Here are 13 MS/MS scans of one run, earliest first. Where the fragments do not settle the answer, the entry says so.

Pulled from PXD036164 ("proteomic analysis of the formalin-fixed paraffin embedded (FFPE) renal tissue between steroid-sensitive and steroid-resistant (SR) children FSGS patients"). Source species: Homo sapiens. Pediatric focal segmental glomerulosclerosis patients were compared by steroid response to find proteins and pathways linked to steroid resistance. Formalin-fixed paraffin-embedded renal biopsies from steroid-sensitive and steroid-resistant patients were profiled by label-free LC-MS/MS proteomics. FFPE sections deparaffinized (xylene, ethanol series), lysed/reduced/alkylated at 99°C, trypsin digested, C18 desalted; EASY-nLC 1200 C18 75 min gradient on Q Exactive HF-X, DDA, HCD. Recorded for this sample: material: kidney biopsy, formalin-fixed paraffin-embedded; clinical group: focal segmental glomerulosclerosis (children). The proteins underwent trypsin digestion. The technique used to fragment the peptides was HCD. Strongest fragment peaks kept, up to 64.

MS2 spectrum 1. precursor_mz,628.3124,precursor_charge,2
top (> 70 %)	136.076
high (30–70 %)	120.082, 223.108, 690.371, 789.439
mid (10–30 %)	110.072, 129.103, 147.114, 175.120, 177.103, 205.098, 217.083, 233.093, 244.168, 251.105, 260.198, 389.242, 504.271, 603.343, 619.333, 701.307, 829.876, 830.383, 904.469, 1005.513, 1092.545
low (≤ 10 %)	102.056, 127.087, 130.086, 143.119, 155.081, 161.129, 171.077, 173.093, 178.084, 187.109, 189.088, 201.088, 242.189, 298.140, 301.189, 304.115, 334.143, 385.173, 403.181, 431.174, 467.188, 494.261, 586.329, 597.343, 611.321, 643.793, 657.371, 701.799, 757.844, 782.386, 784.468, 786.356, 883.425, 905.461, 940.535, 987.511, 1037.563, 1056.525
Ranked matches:
* YSTDVSVDEVK[Methyl] 0.35
* YSTDVSVDE[Methyl]VK 0.20
Marked peaks for the first candidate:
  161.13 y1
  260.20 y2
  389.24 y3
  504.27 y4
  603.34 y5
  690.37 y6
  789.44 y7
  904.47 y8
  1005.51 y9
  1092.55 y10
  251.11 b2
  467.19 b4
  143.12 y1-H2O
  242.19 y2-H2O
  987.51 y9-H2O
  494.26 y9-H2O²⁺
  233.09 b2-H2O
  334.14 b3-H2O
  223.11 a2
  171.08 int ST-H2O
  187.11 int VS
  189.09 int ST
  217.08 int TD
  304.12 int STD
  102.06 imm E
  136.08 imm Y

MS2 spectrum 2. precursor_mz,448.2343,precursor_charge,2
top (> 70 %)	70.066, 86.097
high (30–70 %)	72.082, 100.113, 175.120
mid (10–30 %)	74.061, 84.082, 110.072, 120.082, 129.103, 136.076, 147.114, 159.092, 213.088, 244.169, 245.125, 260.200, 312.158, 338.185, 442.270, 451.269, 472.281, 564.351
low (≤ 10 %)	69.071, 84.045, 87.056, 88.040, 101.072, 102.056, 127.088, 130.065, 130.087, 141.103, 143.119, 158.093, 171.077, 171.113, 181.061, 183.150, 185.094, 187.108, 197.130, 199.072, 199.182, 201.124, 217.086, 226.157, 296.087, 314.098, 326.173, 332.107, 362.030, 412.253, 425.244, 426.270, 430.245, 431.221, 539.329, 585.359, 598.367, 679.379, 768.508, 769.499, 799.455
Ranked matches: unidentified

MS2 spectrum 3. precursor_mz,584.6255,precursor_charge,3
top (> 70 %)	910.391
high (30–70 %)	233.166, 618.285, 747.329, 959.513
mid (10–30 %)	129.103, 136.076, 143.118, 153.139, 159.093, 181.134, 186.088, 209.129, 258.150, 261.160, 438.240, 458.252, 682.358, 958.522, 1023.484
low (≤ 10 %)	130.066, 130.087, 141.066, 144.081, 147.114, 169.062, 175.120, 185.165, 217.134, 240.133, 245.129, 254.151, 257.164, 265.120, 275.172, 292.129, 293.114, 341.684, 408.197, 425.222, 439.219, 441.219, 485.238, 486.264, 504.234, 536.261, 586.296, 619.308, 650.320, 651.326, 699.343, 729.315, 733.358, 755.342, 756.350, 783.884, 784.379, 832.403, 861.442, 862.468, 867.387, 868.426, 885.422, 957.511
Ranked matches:
* ANTYEK[Methyl]YWPFYQK 0.65
* ANTYE[Methyl]KYWPFYQK 0.25
Marked peaks for the first candidate:
  147.11 y1
  275.17 y2
  438.24 y3
  682.36 y5
  341.68 y5²⁺
  868.43 y6
  733.36 y10²⁺
  783.88 y11²⁺
  186.09 b2
  129.10 y1-H2O
  130.09 y1-NH3
  257.16 y2-H2O
  832.40 y12-NH3²⁺
  169.06 b2-NH3
  867.39 b7-NH3
  136.08 imm Y
  159.09 imm W
  784.38 y11²⁺ M+1

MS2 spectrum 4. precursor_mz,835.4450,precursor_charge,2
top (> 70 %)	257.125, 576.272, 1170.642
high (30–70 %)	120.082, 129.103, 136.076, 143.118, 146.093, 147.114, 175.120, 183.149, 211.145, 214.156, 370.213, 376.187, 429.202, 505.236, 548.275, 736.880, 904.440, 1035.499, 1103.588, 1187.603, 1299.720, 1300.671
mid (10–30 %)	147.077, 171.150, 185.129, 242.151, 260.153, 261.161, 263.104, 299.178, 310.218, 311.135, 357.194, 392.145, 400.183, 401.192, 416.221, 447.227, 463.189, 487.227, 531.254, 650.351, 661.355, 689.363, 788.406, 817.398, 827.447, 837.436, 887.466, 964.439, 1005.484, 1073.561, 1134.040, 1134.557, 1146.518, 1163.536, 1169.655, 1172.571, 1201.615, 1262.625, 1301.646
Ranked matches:
* [Carbamidomethyl]-AQIINDAFNLASAHK 0.40
Marked peaks:
  147.11 y1
  887.47 y8
  1073.56 y10
  1187.60 y11
  1300.67 y12
  257.13 b2
  370.21 b3
  129.10 y1-H2O
  120.08 imm F

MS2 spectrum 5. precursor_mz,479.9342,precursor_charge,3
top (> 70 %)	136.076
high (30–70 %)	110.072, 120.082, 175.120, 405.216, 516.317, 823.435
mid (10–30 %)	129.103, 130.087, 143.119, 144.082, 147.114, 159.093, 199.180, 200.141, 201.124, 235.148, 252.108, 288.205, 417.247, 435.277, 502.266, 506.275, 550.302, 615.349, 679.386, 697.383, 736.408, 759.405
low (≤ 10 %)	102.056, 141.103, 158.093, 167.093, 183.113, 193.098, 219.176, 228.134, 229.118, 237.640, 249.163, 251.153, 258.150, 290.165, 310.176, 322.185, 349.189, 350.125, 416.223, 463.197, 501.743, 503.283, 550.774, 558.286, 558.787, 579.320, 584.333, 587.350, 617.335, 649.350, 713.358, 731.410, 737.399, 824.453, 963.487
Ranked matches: unassigned

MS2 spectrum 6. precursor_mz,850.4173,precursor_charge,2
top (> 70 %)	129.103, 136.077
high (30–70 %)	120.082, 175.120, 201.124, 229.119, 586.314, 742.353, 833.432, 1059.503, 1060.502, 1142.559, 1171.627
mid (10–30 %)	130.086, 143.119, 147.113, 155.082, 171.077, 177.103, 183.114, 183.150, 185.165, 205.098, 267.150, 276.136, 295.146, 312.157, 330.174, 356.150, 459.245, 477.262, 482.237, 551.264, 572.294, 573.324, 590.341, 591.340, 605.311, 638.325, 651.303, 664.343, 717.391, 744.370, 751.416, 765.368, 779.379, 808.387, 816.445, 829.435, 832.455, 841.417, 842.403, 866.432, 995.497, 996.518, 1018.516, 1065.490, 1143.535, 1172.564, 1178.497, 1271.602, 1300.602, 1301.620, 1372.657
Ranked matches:
* VEVTEFEDIK[Formyl]SGYR 0.90
Molecular formula: C75H114N18O27
Theoretical neutral mass: 1698.8101 Da
Bonds covered: 10 of 13
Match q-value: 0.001
Marked peaks:
  175.12 y1
  482.24 y4
  638.33 y5
  751.42 y6
  866.43 y7
  995.50 y8
  1142.56 y9
  1271.60 y10
  1372.66 y11
  229.12 b2
  201.12 a2
  841.42 prec-H2O²⁺
  120.08 imm F
  136.08 imm Y

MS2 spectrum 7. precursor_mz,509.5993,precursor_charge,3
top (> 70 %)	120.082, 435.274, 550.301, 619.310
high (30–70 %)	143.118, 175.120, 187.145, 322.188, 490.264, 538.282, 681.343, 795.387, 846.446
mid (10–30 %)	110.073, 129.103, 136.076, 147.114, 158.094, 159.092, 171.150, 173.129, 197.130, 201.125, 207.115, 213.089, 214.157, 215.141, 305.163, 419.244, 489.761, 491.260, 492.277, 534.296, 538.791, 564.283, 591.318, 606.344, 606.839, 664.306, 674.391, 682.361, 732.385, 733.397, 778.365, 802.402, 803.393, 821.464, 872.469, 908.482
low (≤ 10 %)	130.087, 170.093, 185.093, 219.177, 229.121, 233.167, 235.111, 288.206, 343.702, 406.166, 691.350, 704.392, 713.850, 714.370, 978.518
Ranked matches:
* AK[Methyl]FEELNMDLFR 0.85
Molecular formula: C69H107N17O20S
Theoretical neutral mass: 1525.7599 Da
Bonds covered: 9 of 11
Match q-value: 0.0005
Marked peaks:
  175.12 y1
  322.19 y2
  435.27 y3
  550.30 y4
  681.34 y5
  795.39 y6
  908.48 y7
  214.16 b2
  490.26 b4
  619.31 b5
  732.39 b6
  846.45 b7
  158.09 y1-NH3
  305.16 y2-NH3
  664.31 y5-NH3
  778.37 y6-NH3
  197.13 b2-NH3
  714.37 b6-H2O
  591.32 a5
  201.13 int DL-CO
  229.12 int DL
  406.17 int FEE
  120.08 imm F

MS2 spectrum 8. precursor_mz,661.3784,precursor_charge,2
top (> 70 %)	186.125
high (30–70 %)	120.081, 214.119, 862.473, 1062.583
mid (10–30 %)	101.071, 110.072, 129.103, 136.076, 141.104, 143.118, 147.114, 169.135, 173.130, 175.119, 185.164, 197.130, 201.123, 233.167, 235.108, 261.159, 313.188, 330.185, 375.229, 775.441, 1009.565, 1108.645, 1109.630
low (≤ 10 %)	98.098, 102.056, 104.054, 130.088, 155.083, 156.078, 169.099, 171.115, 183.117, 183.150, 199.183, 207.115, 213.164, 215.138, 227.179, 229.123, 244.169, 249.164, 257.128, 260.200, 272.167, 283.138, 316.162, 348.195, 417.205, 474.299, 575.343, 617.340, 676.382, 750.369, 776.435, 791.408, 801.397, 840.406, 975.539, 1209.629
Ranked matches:
* [Carbamidomethyl]-GVVFSVTTVDLK 0.70
Marked peaks:
  147.11 y1
  260.20 y2
  375.23 y3
  474.30 y4
  575.34 y5
  676.38 y6
  775.44 y7
  862.47 y8
  1009.57 y9
  1108.65 y10
  214.12 b2
  313.19 b3
  129.10 y1-H2O
  130.09 y1-NH3
  330.19 y6-NH3²⁺
  186.13 a2
  173.13 int VT-CO
  201.12 int VT
  207.12 int FS-CO
  235.11 int FS
  120.08 imm F

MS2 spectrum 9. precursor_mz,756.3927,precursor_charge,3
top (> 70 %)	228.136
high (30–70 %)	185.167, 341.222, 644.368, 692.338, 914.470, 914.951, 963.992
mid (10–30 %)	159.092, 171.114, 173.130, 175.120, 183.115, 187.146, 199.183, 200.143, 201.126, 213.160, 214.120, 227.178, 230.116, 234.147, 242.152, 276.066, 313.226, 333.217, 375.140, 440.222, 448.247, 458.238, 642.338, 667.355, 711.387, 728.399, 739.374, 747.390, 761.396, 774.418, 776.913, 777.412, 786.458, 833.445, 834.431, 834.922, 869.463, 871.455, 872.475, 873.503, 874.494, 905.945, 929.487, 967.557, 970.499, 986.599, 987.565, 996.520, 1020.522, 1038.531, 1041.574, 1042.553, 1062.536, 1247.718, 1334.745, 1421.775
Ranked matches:
* GAVLVC[Carbamidomethyl]DMSSNFLSK[Methyl]PVDVSK 0.90
Molecular formula: C98H163N25O32S2
Theoretical neutral mass: 2266.1337 Da
Bonds covered: 13 of 20
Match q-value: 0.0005
Marked peaks:
  234.15 y2
  333.22 y3
  448.25 y4
  644.37 y6
  873.50 y8
  986.60 y9
  1247.72 y11
  1334.75 y12
  1421.78 y13
  711.39 y13²⁺
  776.91 y14²⁺
  834.43 y15²⁺
  963.99 y17²⁺
  1020.52 y18²⁺
  228.14 b3
  341.22 b4
  200.14 a3
  313.23 a4
  375.14 int VC[Carbamidomethyl]D
  777.41 y14²⁺ M+1

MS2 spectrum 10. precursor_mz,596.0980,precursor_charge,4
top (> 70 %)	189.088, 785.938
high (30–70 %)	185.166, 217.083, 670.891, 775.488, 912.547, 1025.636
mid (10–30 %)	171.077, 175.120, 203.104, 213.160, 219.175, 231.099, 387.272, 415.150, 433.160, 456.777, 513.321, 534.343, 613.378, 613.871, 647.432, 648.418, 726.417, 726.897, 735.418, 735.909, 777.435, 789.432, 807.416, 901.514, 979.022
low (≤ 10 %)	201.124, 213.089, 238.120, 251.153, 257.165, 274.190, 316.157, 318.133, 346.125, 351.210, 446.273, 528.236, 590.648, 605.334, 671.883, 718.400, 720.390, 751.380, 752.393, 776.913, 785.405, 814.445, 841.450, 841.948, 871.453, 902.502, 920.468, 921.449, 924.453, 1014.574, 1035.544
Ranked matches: no reliable match

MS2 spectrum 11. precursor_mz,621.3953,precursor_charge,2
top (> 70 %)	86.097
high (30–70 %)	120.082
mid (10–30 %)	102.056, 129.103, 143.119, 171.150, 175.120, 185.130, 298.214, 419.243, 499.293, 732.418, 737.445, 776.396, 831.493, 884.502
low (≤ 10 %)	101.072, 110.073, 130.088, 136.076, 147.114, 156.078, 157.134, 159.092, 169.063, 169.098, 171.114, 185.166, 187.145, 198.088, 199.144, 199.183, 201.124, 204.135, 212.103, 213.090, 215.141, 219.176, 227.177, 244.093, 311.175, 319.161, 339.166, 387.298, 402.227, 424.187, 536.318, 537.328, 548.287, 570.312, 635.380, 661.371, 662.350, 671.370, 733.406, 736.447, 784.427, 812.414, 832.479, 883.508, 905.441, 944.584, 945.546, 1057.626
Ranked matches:
* ALLLVTE[Methyl]DILK 0.35
* ALLLVTED[Methyl]ILK 0.25
Marked peaks for the first candidate:
  147.11 y1
  732.42 y6
  831.49 y7
  944.58 y8
  185.13 b2
  298.21 b3
  129.10 y1-H2O
  130.09 y1-NH3
  157.13 a2
  86.10 imm L/I

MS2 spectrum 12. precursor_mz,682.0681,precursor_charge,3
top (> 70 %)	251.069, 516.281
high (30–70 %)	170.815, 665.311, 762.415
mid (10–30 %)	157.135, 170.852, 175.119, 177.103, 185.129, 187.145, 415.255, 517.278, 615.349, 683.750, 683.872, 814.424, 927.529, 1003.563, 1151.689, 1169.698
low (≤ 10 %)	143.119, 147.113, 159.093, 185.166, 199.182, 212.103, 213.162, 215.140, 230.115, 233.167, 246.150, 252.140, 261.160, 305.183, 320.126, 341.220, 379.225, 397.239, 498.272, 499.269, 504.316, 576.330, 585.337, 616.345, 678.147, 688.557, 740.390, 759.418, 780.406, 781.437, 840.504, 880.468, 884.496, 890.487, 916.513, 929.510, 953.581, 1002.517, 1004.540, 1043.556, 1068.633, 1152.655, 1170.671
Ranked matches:
* LAEGLK[Methyl]LTLDTIFVPNTGK 0.50
* LAE[Methyl]GLKLTLDTIFVPNTGK 0.20
* LAEGLKLTLD[Methyl]TIFVPNTGK 0.15
Marked peaks for the first candidate:
  147.11 y1
  305.18 y3
  516.28 y5
  615.35 y6
  762.42 y7
  185.13 b2
  1068.63 b10
  1169.70 b11
  585.34 b11²⁺
  498.27 y5-H2O
  1151.69 b11-H2O
  1152.66 b11-NH3
  576.33 b11-H2O²⁺
  157.14 a2

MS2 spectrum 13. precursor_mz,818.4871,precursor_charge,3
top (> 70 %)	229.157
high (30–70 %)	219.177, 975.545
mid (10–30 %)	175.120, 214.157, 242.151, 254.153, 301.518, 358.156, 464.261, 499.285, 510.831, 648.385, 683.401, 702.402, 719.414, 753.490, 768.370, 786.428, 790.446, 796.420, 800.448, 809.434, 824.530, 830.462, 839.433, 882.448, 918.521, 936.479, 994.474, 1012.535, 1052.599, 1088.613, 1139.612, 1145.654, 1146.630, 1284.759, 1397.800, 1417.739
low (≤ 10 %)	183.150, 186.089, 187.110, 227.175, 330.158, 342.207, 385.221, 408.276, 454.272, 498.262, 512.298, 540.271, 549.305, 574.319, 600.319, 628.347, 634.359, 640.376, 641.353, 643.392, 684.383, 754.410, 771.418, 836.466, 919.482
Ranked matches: none found